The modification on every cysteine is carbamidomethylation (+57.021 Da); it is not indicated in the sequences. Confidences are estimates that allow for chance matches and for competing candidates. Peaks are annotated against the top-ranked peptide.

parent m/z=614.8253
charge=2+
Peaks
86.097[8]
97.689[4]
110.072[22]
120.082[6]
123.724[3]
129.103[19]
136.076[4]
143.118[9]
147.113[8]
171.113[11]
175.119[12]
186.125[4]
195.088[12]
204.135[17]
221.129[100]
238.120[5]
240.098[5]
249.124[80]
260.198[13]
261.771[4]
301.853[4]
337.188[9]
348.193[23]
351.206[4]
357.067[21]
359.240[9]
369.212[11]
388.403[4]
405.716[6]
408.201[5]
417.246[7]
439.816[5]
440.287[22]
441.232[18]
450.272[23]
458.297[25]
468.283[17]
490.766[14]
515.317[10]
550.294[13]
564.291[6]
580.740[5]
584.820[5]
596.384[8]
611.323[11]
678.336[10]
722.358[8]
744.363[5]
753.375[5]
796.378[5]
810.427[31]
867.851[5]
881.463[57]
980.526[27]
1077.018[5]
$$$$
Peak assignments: 147.113 -> y1 | 204.135 -> y2 | 417.246 -> y4 | 611.323 -> y6 | 810.427 -> y8 | 405.716 -> y8++ | 881.463 -> y9 | 441.232 -> y9++ | 980.526 -> y10 | 490.766 -> y10++ | 564.291 -> y11++ | 249.124 -> b2 | 348.193 -> b3 | 129.103 -> y1-H2O | 186.125 -> y2-H2O | 722.358 -> y7-NH3 | 221.129 -> a2 | 143.118 -> int(VA-CO) | 171.113 -> int(VA) | 195.088 -> int(GH) | 408.201 -> int(GHNV) | 110.072 -> imm H | 120.082 -> imm F
Hits:
#1 TFVAAQGHNVGK 0.99
Mods: none; Molecular formula: C54H85N17O16; Precursor error: +0.0 ppm; Bond coverage: 8 of 11; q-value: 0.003; Cleavage: one end was not made by the enzyme; Order not shown by the fragments: A5-Q6, G7-H8, N9-V10

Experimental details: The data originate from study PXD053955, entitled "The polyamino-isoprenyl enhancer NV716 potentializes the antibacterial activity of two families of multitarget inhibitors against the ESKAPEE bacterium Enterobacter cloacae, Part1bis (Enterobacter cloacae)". Taxon: Enterobacter cloacae. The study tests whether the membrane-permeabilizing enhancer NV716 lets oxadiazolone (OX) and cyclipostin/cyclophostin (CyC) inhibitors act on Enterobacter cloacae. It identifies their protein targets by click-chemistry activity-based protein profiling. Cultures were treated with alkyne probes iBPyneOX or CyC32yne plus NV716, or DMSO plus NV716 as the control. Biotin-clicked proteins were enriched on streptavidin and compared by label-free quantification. Sample details: strain: ATCC 23355; material: cell lysate; extract: streptavidin enrichment of click-labelled proteins. The sample was digested using trypsin. The peptides were measured on Q Exactive Plus. Peaks come from MaxQuant's processed lists, in which most multiply charged fragments are given as 1+.